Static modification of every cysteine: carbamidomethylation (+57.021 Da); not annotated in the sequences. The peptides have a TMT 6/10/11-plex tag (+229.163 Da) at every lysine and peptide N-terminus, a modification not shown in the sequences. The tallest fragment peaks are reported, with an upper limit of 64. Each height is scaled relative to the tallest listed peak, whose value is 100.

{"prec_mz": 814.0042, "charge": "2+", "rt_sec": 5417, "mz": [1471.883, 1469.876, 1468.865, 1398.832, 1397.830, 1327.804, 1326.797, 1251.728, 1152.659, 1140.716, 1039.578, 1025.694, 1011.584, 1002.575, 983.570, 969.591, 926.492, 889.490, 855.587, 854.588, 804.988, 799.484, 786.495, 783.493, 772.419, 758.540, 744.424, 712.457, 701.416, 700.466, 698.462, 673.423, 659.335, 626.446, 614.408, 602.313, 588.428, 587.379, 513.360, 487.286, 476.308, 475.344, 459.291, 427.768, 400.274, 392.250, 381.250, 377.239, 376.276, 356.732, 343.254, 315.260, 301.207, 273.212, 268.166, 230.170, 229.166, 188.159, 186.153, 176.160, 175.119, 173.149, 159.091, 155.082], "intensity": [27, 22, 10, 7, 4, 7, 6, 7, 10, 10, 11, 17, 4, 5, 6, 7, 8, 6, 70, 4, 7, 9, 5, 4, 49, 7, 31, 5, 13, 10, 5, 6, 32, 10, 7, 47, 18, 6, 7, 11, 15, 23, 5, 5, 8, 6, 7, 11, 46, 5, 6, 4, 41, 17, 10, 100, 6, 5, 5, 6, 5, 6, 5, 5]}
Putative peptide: AWDGLPGLLVK [99%]
PTMs: only the fixed ones; Molecular formula: C72[13C]8H129N15[15N]2O18; Precursor mass error: +1.7 ppm; Protein: Lipid-A-disaccharide synthase (Synpcc7942_1378, Q31NG1); Organism: Synechococcus elongatus
What each peak is: 376.28 y1 | 475.34 y2 | 588.43 y3 | 758.54 y5 | 855.59 y6 | 1025.69 y8 | 1140.72 y9 | 1326.80 y10 | 301.21 b1 | 487.29 b2 | 602.31 b3 | 659.34 b4 | 772.42 b5 | 926.49 b7 | 1039.58 b8 | 1152.66 b9 | 1251.73 b10 | 273.21 a1 | 459.29 a2 | 744.42 a5 | 1011.58 a8 | 155.08 PG internal | 268.17 GLP internal | 381.25 LPGL internal | 159.09 immonium W | 230.17 whole tag | 1327.80 y10 iso1

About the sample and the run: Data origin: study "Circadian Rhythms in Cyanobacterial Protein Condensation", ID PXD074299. The material is from Synechococcus elongatus PCC 7942 = FACHB-805. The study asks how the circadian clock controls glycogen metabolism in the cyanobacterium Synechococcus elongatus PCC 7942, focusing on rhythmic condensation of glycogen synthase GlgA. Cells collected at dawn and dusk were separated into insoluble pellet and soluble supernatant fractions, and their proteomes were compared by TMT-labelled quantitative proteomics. Conditions of this sample: strain: PCC 7942; time: dusk; extract: soluble supernatant fraction. Digestion enzyme: trypsin. Instrument: Orbitrap Fusion Lumos; fragmentation: HCD.